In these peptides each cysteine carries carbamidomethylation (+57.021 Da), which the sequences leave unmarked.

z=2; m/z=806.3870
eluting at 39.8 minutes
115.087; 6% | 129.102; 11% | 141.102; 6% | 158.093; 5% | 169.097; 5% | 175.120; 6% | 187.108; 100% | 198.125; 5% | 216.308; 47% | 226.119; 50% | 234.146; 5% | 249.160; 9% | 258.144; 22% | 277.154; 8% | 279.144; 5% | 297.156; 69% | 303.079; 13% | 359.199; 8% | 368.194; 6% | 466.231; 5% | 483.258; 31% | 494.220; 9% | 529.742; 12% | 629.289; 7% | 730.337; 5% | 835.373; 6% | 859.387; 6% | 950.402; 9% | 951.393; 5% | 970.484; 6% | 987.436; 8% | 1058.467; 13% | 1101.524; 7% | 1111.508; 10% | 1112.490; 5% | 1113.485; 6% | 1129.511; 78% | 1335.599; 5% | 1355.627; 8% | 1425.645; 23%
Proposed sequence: KGEGDAATEQAAPQAPA (prob. 0.99)
Calculated mass: 1610.7536 Da | Intensity explained: 74% | Cleavages seen: 8 of 16 | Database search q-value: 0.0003 | Protein: Neuromodulin (GAP43, P17677) | Position in protein: 113-129 | Taxon: Homo sapiens | Cleavage: one end was not made by the enzyme
Matched peaks: y2 (187.108), y3 (258.144), y5 (483.258), b7 (629.289), b8 (730.337), b9 (859.387), b10 (987.436), b10++ (494.220), b11 (1058.467), b11++ (529.742), b12 (1129.511), b15 (1425.645), y4-H2O (368.194), y5-NH3 (466.231), b2-NH3 (169.097), b3-H2O (297.156), b12-H2O (1111.508), b12-NH3 (1112.490), a12 (1101.524), PQ-CO internal (198.125), PQ internal (226.119), b12-NH3 iso1 (1113.485)

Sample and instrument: Taxonomy: Homo sapiens. Non-targeted proteomics of post-mortem brain tissue from Parkinson's disease patients with a GBA1 mutation, idiopathic Parkinson's disease patients and matched controls. The study asks how protein levels and pathways differ between these groups across five brain regions. Conditions of this sample: material: brain tissue; clinical group: idiopathic Parkinson's disease. Cleaved with trypsin. Spectra were recorded on Q Exactive HF using HCD fragmentation.